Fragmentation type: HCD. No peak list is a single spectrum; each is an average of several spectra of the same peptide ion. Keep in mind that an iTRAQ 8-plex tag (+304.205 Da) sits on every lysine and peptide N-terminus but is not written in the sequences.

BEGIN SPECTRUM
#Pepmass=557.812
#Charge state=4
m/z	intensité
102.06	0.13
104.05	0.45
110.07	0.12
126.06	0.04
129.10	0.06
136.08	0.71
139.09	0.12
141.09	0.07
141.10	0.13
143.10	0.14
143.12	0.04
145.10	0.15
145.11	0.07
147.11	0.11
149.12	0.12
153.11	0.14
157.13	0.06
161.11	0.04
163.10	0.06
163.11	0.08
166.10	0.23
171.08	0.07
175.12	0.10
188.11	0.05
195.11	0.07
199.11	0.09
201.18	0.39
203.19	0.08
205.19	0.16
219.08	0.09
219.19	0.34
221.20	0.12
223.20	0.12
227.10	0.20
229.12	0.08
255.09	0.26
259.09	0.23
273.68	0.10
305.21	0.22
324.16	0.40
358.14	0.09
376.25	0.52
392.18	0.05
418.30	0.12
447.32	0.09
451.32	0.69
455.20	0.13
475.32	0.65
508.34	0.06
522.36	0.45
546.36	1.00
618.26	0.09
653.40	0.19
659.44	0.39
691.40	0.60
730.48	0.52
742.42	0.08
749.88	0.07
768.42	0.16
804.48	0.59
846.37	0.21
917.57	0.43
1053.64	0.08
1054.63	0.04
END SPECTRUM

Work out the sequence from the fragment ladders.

The precursor sits at m/z 557.812 with charge 4+, so the neutral mass is 2227.219 Da.

Take water plus a proton (19.018) as the start and read the y series from the C-terminus:
y1 451.32: +432.30 = K(+304.21)
y2 522.36: +71.04 = A
y3 653.40: +131.04 = M
y4 768.42: +115.02 = D
MH+ - last y ion: 1459.81 = residues left unassigned

b ladder as read from the N-terminus, with a proton (1.007) as the base:
b1 376.25: +375.24 = A with the terminal +304.21
b2 475.32: +99.07 = V
b3 546.36: +71.04 = A
b4 659.44: +113.08 = L/I
b5 730.48: +71.04 = A
b ion 1053.64: +323.16 = residues left unassigned

Between the cleavages of b 1053.64 and y 768.42, by the precursor mass: 407.17 = residues left unassigned

These singly charged ions give only part of the sequence: AVALA<gap 323.16><gap 407.17>DMAK. Mass does not tell L from I, so L stands for either.

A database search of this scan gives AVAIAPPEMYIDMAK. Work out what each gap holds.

PPE weighs 323.148, for the gap of 323.16.
MYI weighs 407.188, for the gap of 407.17.
Calculated mass 2227.221 Da; observed 2227.219 Da.

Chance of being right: 99%
Explained peaks: 546.36 [b3]; 136.08 [Imm-Y]; 451.32 [y1]; 475.32 [b2]; 376.25 [b1]; 730.48 [b5]; 522.36 [y2]; 104.05 [Imm-M]; 324.16 [int. PPE]; 659.44 [b4]; 305.21 [cleaved tag]; 227.10 [int. PE]; 653.40 [y3]; 768.42 [y4]; 455.20 [int. PPEM]; 102.06 [Imm-E]; 618.26 [int. PPEMY]; 358.14 [int. PEM]; 199.11 [int. PE-CO]; 447.32 [a2]; 1053.64 [b8]; 229.12 [int. ID]; 749.88 [y10 2+]; 195.11 [int. PP]; 392.18 [int. YID]; 1054.63 [b8 13C]